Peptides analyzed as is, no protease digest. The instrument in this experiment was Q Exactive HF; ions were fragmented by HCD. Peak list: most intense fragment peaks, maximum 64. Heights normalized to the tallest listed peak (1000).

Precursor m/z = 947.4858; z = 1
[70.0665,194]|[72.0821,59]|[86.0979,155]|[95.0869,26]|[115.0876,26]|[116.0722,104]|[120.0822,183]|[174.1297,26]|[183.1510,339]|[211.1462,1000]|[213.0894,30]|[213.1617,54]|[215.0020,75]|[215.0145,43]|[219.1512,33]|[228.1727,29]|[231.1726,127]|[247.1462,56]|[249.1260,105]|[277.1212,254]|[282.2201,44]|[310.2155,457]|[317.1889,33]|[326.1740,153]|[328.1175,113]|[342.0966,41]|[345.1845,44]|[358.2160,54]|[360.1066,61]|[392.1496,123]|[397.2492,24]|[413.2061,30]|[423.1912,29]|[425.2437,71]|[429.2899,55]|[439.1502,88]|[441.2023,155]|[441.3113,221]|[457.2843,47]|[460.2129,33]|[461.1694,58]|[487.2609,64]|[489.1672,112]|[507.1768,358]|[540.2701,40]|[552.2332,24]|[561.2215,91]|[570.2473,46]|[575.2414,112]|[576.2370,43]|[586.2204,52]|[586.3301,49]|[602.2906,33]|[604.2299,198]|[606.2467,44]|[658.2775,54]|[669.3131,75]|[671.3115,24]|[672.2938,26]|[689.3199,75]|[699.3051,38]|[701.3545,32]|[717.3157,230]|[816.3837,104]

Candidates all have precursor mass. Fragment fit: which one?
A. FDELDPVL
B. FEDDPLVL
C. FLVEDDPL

B.

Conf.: 99%
Ion assignments:
70.0665: immonium P
72.0821: immonium V
86.0979: immonium L/I
120.0822: immonium F
213.1617: y2-H2O+
231.1726: y2+
249.1260: a2+
277.1212: b2+
310.2155: int PLV
326.1740: int DPL
328.1175: int DDP
342.0966: int EDD-H2O
360.1066: int EDD
392.1496: b3+
425.2437: int DPLV
441.2023: int DDPL
441.3113: y4+
489.1672: b4-H2O+
507.1768: b4+
576.2370: a5+
586.2204: b5-H2O+
604.2299: b5+
689.3199: a6+
699.3051: b6-H2O+
717.3157: b6+
816.3837: b7+